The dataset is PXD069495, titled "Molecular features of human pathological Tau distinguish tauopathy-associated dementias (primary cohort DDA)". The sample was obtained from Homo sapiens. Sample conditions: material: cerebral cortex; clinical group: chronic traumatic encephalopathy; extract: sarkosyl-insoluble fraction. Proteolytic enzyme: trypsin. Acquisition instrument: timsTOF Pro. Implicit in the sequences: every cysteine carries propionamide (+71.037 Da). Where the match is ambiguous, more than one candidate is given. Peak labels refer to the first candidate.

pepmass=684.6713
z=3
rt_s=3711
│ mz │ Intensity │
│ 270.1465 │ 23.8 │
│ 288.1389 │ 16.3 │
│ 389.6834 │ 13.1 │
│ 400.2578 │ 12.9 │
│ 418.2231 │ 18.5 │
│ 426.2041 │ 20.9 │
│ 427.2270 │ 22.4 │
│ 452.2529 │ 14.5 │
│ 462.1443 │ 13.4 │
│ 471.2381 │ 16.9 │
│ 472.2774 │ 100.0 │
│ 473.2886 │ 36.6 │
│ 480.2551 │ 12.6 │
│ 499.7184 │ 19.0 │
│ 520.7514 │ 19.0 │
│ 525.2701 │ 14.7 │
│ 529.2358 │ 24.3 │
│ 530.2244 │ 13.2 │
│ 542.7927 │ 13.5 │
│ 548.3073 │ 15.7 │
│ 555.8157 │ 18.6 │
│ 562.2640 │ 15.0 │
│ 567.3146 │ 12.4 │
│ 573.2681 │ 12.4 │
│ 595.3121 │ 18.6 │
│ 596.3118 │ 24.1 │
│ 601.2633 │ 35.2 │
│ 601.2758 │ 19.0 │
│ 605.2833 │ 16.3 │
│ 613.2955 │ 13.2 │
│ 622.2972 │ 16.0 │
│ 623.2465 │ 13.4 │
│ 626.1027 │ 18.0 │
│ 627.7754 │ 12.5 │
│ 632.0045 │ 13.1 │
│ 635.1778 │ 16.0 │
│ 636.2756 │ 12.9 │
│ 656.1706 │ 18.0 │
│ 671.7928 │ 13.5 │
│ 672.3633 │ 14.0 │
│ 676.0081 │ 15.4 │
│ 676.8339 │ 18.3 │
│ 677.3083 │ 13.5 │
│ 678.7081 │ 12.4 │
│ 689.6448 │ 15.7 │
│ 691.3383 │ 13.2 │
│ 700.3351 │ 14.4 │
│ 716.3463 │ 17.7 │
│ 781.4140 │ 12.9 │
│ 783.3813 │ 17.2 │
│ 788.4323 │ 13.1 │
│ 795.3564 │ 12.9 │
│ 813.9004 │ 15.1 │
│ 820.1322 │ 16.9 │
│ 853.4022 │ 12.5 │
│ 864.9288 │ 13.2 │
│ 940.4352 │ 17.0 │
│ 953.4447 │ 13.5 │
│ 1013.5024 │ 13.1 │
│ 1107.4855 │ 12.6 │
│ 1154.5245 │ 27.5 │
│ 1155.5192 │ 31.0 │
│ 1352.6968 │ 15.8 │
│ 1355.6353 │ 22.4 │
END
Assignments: [(472.28, "y4"), (716.35, "y6"), (853.40, "y7"), (940.44, "y8"), (1154.52, "y10"), (676.83, "y12++"), (427.23, "b4"), (601.26, "b5"), (700.34, "b6"), (1013.50, "b9"), (953.44, "b17++"), (573.27, "a5"), (1155.52, "y10 iso1")]
Best match: PEVTCVVVDVSHEDPEVK
Match probability: 99%
Calculated mass: 2050.9881 Da
Intensity explained: 29%
Bond coverage: 10 of 17
Cleavage: one end was not made by the enzyme